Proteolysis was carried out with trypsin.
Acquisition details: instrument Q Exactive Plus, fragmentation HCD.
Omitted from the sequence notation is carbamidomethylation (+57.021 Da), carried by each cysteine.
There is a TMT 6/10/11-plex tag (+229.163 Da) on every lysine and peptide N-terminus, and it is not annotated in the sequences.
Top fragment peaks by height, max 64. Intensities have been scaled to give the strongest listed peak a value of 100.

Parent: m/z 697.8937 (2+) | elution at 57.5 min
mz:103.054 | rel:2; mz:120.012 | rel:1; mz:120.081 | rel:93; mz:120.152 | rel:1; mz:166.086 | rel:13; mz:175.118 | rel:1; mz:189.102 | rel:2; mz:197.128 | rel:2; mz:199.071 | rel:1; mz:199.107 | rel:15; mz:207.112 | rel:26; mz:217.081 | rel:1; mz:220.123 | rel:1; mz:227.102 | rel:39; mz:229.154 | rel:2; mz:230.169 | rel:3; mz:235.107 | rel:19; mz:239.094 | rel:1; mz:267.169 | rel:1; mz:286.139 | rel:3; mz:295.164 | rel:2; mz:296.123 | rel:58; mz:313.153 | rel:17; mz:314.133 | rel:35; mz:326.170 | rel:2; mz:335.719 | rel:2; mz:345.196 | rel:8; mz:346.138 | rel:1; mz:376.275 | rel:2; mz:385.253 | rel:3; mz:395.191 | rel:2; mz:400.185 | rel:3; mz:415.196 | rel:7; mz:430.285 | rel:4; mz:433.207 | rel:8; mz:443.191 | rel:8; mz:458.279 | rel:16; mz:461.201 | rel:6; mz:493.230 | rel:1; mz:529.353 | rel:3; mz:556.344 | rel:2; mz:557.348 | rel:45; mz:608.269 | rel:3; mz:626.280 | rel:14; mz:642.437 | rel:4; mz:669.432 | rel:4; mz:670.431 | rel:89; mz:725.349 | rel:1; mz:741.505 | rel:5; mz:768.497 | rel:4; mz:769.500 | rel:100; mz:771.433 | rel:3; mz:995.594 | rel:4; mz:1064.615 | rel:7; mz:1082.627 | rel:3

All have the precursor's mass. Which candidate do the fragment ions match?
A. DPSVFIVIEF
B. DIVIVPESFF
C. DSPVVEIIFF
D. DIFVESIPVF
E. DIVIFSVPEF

B, i.e. DIVIVPESFF. Matched b and y fragment ions: 2 for A, 12 for B, 4 for C, 3 for D and 6 for E.

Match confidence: near certain
Assignments: imm F 120.081, y1 166.086, int(VP) 197.128, int(ES-H2O) 199.071, int(PE-CO) 199.107, int(SF-CO) 207.112, int(ES) 217.081, int(PE) 227.102, cleaved tag 230.169, int(SF) 235.107, int(PES-H2O) 296.123, y2 313.153, int(PES) 314.133, int(VPE) 326.170, b1 345.196, y3 400.185, a2 430.285, b2 458.279, int(PESF) 461.201, a3 529.353, b3 557.348, y5-H2O 608.269, y5 626.280, a4 642.437, b4 670.431, y6 725.349, a5 741.505, b5 769.500, b7 995.594, b8-H2O 1064.615, b8 1082.627